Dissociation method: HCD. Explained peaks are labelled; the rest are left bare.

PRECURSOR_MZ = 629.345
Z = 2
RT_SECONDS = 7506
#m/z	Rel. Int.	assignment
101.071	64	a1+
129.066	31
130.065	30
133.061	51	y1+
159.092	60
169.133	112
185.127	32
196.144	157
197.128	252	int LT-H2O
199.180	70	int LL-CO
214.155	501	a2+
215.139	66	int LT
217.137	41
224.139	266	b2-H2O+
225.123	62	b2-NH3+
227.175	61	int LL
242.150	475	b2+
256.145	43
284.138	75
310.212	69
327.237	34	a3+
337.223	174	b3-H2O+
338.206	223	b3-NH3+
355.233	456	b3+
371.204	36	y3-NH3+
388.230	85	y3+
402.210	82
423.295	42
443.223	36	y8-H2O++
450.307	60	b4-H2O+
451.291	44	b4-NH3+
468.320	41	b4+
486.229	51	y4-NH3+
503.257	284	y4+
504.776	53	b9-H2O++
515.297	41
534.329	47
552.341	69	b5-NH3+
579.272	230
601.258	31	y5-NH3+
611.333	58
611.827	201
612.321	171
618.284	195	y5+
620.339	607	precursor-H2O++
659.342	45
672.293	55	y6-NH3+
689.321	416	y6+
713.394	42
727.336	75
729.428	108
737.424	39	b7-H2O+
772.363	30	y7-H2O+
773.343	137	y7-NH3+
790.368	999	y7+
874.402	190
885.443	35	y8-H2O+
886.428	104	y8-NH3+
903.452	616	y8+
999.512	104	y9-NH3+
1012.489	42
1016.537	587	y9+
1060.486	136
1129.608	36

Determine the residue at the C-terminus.
It is asparagine (N).

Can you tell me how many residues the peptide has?
11 amino acid residues.

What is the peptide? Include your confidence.
QLLLTADDRVN (prob. 99%)

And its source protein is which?
Fructose-bisphosphate aldolase A (ALDOA, P04075), residues 61 to 71.

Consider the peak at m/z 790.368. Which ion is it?
m/z 790.368 is y7+: the last 7 residues (TADDRVN), charge 1+.

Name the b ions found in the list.
b2, b3 and b4.